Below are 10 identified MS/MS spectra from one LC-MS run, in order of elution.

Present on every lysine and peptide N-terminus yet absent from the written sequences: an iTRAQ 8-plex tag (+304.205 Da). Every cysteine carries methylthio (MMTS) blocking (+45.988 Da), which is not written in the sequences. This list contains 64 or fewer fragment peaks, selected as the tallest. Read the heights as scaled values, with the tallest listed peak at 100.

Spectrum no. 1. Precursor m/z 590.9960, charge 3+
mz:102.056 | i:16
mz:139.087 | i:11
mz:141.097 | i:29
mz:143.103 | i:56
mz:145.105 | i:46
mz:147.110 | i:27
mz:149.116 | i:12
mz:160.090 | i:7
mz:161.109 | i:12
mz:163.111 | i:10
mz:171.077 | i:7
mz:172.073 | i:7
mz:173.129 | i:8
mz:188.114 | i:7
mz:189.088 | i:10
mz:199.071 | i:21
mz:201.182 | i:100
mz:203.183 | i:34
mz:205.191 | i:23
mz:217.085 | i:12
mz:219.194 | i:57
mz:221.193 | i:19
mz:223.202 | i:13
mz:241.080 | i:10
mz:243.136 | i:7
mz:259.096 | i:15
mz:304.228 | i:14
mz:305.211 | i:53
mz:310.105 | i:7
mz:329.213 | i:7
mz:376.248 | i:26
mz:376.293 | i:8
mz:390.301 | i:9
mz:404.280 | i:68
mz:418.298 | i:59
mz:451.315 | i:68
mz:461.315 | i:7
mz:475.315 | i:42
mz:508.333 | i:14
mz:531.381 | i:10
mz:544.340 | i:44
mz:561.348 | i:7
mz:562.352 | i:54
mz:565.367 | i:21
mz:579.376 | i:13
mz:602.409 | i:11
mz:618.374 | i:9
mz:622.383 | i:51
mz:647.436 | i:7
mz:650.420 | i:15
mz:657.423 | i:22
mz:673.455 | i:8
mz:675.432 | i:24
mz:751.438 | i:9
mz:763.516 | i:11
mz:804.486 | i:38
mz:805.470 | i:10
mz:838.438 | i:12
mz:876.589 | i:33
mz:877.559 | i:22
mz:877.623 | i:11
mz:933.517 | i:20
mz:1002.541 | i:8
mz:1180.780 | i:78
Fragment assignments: y1 +K (451.315); y2 +N (565.367); y3 +G (622.383); y4 +E (751.438); b1 +V (404.280); b2 +A (475.315); b3 +S (562.352); b4 +L (675.432); b5 +E (804.486); b6 +E (933.517); b3-H2O (544.340); b4-H2O (657.423); b7-H2O (1002.541); a1 (376.293); a4 (647.436); immonium E (102.056); tag ion (305.211)
Sequence: VASLEESEGNK
ID confidence: 0.99
Alternatives: nothing close
Chemical formula: C61[13C]14H127N19[15N]2O27; Precursor mass error: +2.3 ppm; Order not fixed by the main ion series: none

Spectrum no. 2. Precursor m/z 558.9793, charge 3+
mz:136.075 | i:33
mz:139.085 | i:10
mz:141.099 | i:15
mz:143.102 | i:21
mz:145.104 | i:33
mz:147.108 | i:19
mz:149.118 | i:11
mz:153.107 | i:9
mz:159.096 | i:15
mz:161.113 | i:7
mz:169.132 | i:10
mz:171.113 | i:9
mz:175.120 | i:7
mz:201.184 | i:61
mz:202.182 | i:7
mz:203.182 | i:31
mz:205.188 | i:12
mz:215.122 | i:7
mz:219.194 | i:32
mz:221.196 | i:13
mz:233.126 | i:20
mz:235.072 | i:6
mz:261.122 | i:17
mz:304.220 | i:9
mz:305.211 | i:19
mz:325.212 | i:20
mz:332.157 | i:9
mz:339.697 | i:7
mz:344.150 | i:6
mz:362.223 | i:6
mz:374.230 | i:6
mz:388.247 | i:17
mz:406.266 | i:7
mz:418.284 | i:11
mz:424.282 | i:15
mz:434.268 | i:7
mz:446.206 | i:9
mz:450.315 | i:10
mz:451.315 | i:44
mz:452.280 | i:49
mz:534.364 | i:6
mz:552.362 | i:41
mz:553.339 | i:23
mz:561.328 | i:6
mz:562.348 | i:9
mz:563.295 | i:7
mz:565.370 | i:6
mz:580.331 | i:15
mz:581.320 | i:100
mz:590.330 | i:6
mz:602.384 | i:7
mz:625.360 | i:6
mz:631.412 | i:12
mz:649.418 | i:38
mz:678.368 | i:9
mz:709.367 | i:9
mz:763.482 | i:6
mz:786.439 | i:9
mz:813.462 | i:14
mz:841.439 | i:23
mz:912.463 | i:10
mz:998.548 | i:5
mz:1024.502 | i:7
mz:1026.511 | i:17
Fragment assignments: y1 +K (451.315); y2 +T (552.362); y3 +P (649.418); y3^2 (325.212); b1 +F (452.280); b2 +E (581.320); b3 +P (678.368); b4 +Y (841.439); b5 +A (912.463); b6 +N (1026.511); y3-H2O (631.412); a1 (424.282); internal PY-CO (233.126); internal PY (261.122); internal PYA (332.157); immonium Y (136.075); tag ion (305.211)
Sequence: FEPYANPTK
ID confidence: 0.99
Alternatives: nothing close
Chemical formula: C64[13C]14H119N17[15N]2O21; Precursor mass error: -4.6 ppm; Order not fixed by the main ion series: none

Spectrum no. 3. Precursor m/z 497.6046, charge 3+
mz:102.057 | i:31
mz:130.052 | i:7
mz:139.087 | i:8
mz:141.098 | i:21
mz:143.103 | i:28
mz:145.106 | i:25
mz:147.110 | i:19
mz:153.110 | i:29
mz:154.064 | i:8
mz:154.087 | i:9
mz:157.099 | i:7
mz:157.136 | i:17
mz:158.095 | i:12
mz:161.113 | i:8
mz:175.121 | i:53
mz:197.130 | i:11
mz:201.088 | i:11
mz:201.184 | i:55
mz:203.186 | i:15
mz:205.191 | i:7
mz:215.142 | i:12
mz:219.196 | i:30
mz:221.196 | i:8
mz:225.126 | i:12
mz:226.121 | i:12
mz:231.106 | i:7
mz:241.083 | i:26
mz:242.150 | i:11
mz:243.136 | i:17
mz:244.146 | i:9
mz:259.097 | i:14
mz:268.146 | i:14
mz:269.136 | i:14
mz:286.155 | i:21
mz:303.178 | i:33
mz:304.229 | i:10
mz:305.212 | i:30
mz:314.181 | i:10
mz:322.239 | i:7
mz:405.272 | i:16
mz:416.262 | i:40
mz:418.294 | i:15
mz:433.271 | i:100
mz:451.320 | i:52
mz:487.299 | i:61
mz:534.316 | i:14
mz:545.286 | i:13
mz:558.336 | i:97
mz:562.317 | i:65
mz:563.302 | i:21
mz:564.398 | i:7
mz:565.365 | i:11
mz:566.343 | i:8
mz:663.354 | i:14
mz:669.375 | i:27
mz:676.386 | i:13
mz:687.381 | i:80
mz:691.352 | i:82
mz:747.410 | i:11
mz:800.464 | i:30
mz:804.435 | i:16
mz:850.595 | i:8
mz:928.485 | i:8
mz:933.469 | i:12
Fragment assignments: y1 +R (175.121); y2 +Q (303.178); y3 +L (416.262); y4 +A (487.299); y5 +A (558.336); y6 +E (687.381); y7 +L (800.464); b1 +Q (433.271); b2 +E (562.317); b3 +E (691.352); b4 +L (804.435); y1-NH3 (158.095); y2-NH3 (286.155); y6-H2O (669.375); b2-NH3 (545.286); a1 (405.272); a2 (534.316); a3 (663.354); internal EA (201.088); internal LQ (242.150); internal EL (243.136); tag ion (305.212)
Sequence: QEELEAALQR
ID confidence: 0.90
Alternatives: nothing close
Chemical formula: C56[13C]7H107N18[15N]O22; Precursor mass error: -8.3 ppm; Order not fixed by the main ion series: none

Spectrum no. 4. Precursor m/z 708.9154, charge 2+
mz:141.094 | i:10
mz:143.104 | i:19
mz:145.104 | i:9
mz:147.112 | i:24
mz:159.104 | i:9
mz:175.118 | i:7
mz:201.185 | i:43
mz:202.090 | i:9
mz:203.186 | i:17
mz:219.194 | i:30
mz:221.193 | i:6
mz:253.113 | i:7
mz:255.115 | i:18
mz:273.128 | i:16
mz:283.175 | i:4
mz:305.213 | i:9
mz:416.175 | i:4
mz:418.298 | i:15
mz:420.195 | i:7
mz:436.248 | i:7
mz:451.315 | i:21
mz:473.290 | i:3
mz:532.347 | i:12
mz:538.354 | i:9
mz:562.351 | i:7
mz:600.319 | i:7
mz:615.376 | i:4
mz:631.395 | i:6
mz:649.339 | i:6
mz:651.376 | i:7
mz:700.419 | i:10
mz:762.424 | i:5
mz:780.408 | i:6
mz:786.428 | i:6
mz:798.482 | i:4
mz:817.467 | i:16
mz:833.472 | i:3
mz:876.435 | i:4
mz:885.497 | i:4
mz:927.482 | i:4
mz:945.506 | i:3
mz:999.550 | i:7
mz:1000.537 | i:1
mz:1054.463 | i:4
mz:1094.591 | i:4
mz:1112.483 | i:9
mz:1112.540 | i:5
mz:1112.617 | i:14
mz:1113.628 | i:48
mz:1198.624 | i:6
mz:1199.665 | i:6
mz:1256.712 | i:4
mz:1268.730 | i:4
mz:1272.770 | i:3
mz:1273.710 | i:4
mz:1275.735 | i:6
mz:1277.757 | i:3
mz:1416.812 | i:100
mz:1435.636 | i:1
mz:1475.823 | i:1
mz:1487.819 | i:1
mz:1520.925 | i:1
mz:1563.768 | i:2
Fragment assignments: y1 +K (451.315); y2 +S (538.354); y4 +CV (786.428); y5 +V (885.497); y6 +N (999.550); b1 +L (418.298); b2 +N (532.347); b4 +VC (780.408); tag ion (305.213)
Sequence: LNVCVSK
ID confidence: 0.90
Alternatives: nothing close
Chemical formula: C47[13C]14H109N15[15N]2O16S2; Precursor mass error: +5.1 ppm; Order not fixed by the main ion series: none

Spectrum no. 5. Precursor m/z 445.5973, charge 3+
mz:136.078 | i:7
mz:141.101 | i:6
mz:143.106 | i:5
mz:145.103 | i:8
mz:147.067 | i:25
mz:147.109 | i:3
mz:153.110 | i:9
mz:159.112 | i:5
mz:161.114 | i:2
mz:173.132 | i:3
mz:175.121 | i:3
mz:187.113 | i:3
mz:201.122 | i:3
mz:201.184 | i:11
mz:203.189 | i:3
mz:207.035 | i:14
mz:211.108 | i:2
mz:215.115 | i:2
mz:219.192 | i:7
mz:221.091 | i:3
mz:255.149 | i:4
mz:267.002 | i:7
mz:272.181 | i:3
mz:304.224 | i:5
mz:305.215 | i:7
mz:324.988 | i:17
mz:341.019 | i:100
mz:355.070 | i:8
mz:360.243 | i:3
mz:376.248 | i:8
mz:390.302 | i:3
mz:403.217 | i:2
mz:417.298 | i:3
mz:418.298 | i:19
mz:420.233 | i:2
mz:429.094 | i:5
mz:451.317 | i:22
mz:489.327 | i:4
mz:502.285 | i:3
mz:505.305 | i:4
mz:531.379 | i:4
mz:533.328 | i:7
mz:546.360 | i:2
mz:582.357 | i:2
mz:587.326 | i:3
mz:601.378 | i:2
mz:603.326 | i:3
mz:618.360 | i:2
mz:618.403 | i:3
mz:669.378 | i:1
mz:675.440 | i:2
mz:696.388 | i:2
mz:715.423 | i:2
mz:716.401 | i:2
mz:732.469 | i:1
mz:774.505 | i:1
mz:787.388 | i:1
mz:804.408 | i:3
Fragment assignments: y1 +R (175.121); y3 +MP (403.217); y4 +V (502.285); y5 +T (603.326); y7 +SN (804.408); b1 +L (418.298); b2 +L (531.379); b3 +S (618.403); b4 +N (732.469); y2-NH3 (255.149); y7-NH3 (787.388); b4-NH3 (715.423); a1 (390.302); tag ion (305.215)
Sequence: LLSNTVMPR
ID confidence: 0.90
Alternatives: nothing close
Chemical formula: C51[13C]7H103N16[15N]O16S; Precursor mass error: +0.5 ppm; Order not fixed by the main ion series: M7-P8

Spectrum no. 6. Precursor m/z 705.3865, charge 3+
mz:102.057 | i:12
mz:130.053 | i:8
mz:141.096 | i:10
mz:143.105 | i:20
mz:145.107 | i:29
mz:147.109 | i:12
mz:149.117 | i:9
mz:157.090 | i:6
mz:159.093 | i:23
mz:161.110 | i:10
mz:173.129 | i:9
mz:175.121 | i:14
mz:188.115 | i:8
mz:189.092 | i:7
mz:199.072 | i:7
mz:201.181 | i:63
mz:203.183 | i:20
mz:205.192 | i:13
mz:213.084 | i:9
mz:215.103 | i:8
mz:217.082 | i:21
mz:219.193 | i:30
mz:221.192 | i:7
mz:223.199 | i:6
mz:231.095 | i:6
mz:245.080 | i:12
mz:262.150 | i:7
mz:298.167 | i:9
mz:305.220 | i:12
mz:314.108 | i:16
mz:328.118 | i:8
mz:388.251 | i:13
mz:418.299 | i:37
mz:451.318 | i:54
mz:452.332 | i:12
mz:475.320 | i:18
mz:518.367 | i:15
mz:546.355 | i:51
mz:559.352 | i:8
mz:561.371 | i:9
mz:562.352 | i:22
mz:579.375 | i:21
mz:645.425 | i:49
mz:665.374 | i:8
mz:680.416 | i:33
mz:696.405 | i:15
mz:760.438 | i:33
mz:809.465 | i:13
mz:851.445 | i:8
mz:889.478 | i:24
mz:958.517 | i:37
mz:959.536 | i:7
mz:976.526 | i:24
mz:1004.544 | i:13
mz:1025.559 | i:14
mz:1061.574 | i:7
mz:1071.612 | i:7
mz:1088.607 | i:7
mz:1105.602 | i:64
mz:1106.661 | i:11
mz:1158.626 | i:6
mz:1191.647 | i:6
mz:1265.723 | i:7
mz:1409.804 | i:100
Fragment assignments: y1 +K (451.318); y2 +Q (579.375); y3 +T (680.416); y4 +E (809.465); y6 +SE (1025.559); b1 +L (418.299); b2 +G (475.320); b3 +A (546.355); b4 +V (645.425); b5 +D (760.438); b6 +E (889.478); b7 +S (976.526); y2-NH3 (562.352); b7-H2O (958.517); b8-H2O (1071.612); b9-H2O (1158.626); a3 (518.367)
Sequence: LGAVDESLSEETQK
ID confidence: 0.99
Alternatives: nothing close
Chemical formula: C76[13C]14H152N22[15N]2O33; Precursor mass error: +0.6 ppm; Order not fixed by the main ion series: S9-E10

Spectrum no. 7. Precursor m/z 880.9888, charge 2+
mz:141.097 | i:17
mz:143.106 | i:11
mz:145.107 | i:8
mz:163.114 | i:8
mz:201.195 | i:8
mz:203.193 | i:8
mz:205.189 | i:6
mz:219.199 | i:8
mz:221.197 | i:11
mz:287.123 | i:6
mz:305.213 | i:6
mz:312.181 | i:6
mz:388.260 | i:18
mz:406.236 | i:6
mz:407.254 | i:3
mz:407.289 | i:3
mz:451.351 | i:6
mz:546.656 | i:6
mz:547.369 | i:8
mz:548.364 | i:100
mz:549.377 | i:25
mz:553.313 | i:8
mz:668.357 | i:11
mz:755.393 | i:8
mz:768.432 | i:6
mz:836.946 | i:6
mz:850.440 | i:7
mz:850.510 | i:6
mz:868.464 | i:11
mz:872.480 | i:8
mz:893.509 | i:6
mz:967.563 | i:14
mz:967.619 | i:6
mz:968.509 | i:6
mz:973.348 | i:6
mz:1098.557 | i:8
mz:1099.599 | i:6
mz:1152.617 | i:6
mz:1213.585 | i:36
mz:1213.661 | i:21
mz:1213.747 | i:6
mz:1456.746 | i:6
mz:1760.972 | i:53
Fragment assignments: y2 +PK (548.364); y5 +VMD (893.509); b3 +TFD (668.357); b4 +S (755.393); b5 +I (868.464); b8 +VMD (1213.585); p-NH3^2 (872.480); p (1760.972); tag ion (305.213)
Sequence: TFDSIVMDPK
ID confidence: 0.90
Alternatives: nothing close
Chemical formula: C65[13C]14H129N17[15N]2O23S; Precursor mass error: -0.5 ppm; Order not fixed by the main ion series: T1-D3, V6-D8, P9-K10

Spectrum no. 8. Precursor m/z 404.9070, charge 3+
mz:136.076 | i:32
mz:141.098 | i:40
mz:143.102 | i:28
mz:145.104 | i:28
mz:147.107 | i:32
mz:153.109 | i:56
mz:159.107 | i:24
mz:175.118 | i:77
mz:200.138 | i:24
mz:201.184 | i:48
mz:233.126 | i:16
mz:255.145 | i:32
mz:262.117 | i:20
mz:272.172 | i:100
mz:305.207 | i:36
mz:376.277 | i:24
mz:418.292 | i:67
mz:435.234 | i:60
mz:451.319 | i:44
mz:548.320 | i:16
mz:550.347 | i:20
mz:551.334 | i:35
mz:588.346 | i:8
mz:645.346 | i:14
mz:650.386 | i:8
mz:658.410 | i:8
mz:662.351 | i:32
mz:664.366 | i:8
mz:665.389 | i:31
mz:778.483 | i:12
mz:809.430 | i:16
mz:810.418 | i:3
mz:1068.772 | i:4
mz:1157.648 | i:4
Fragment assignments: y1 +R (175.118); y2 +P (272.172); y3 +Y (435.234); y4 +L (548.320); y5 +N (662.351); y6 +F (809.430); b3 +VFN (665.389); b4 +L (778.483); y2-NH3 (255.145); internal FN (262.117); immonium Y (136.076)
Sequence: VFNLYPR
ID confidence: 0.99
Alternatives: nothing close
Chemical formula: C51[13C]7H89N14[15N]O13; Precursor mass error: +1.8 ppm; Order not fixed by the main ion series: none

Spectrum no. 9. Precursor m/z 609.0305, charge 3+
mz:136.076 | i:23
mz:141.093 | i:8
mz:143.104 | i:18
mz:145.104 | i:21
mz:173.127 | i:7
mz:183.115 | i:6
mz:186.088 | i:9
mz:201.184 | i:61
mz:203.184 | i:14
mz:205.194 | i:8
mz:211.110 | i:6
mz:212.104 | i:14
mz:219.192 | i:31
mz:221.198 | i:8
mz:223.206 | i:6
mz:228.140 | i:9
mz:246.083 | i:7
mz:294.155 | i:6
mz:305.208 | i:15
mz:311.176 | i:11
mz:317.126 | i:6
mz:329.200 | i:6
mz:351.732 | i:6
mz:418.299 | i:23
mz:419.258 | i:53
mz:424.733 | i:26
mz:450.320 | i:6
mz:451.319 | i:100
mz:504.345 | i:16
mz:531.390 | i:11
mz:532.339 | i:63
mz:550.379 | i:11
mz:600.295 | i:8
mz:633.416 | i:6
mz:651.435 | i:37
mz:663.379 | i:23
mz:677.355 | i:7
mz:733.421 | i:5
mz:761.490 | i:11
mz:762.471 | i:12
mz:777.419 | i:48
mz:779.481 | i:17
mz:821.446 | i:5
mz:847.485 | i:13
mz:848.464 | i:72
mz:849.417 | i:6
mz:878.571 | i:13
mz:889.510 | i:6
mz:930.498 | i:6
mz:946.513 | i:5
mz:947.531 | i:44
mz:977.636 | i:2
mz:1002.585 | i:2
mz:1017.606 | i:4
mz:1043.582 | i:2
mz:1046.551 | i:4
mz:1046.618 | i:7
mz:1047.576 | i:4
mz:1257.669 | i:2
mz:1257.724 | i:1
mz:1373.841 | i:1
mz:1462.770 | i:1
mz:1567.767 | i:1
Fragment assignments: y1 +K (451.319); y2 +V (550.379); y3 +T (651.435); y4 +Q (779.481); y5 +V (878.571); y6 +V (977.636); b1 +N (419.258); b2 +L (532.339); b3 +M (663.379); b4 +N (777.419); b5 +A (848.464); b6 +V (947.531); y3-H2O (633.416); y4-H2O (761.490); y4-NH3 (762.471); b6-NH3 (930.498); b9-H2O (1257.669); a2 (504.345); internal NA (186.088); internal MNA (317.126)
Sequence: NLMNAVVQTVK
ID confidence: 0.99
Alternatives: nothing close
Chemical formula: C66[13C]14H141N21[15N]2O22S; Precursor mass error: -3.1 ppm; Order not fixed by the main ion series: none

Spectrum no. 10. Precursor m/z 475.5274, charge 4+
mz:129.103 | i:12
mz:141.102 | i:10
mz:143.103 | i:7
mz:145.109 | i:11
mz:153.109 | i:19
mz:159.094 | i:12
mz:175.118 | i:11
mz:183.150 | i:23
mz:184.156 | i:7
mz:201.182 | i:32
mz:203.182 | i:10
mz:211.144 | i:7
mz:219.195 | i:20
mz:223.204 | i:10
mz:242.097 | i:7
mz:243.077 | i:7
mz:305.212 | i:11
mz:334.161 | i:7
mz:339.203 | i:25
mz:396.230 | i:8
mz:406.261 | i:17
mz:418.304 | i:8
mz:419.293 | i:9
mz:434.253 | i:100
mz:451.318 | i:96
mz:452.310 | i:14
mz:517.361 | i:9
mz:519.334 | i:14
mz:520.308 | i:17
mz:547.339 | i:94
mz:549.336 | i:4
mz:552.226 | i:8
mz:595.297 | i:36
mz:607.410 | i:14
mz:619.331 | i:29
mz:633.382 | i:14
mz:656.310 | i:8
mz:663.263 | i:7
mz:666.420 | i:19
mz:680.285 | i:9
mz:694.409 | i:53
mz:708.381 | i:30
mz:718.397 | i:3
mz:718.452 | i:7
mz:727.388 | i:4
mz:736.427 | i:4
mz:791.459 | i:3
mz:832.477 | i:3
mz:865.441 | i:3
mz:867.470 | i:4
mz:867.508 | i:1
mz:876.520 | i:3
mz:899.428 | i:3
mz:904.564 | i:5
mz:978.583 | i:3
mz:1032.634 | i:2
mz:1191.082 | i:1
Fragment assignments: y1 +K (451.318); y3 +GV (607.410); b1 +E (434.253); b2 +L (547.339); b3 +F (694.409); b4 +P (791.459); a1 (406.261); a3 (666.420); internal PI-CO (183.150); internal PI (211.144); internal PIQ (339.203); internal PIQMEG (656.310); tag ion (305.212)
Sequence: ELFPIQMEGVK
ID confidence: 0.99
Alternatives: nothing close
Chemical formula: C73[13C]14H143N19[15N]2O23S; Precursor mass error: +0.4 ppm; Order not fixed by the main ion series: I5-E8, G9-V10

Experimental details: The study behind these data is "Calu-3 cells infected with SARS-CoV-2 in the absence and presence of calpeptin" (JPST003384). The sample was prepared from Homo sapiens. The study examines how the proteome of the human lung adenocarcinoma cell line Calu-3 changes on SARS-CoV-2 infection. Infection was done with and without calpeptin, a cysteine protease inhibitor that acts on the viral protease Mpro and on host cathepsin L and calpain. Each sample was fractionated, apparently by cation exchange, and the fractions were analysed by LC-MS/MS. Conditions of this sample: strain: Calu-3; material: cells. The digesting enzyme was trypsin. Data were collected on TripleTOF 5600.